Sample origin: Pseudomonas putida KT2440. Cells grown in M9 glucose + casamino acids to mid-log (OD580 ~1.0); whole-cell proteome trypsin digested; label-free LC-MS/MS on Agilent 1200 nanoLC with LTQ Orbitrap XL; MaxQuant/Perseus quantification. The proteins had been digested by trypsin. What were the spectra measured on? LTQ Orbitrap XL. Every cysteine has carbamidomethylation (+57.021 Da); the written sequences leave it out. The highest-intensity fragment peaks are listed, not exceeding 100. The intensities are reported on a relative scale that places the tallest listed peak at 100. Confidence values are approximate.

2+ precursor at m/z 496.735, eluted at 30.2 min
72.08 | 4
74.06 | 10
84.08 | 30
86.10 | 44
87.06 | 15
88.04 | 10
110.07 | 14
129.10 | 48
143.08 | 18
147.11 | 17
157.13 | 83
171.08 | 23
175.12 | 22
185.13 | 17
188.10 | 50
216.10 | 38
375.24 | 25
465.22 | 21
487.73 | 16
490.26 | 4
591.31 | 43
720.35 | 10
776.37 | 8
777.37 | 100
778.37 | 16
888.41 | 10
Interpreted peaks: 175.12 is y_1 +R | 375.24 is y_3 +VT | 490.26 is y_4 +D | 591.31 is y_5 +T | 720.35 is y_6 +E | 777.37 is y_7 +G | 216.10 is b_2 +NT | 87.06 is a_1 | 188.10 is a_2 | 487.73 is p-H2O++ | 72.08 is imm(V) | 74.06 is imm(T) | 88.04 is imm(D)
ID: NTGETDVTR (near certain)
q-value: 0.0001; Protein: Glutathione S-transferase family protein (PP_3742, Q88GI1); Organism: Pseudomonas putida; Neutral mass: 991.455 Da; Order not shown by the fragments: N1-T2, V7-T8